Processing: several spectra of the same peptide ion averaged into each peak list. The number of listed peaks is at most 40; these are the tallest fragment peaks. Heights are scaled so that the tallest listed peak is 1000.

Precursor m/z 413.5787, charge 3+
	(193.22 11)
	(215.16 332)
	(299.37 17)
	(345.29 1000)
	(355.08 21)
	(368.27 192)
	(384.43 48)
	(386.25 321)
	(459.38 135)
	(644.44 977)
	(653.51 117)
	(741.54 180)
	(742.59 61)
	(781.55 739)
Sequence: RLDLPGELLGR
Reliability: very strong
Other contenders: none
Modifications: none
Chemical formula: C54H95N17O16
Theoretical neutral mass: 1237.7143 Da
Stretches of unproven order: R1-L4, G6-E7, L9-R11
Ions assigned: 215.16: y2-NH3 | 345.29: y3 | 368.27: b3-NH3 | 644.44: y6 | 741.54: y7 | 742.59: y7 13C | 781.55: b7

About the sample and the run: The sample is from Zea mays. Note that fragmentation was by HCD. Expect fragment mass errors of up to 0.5 m/z.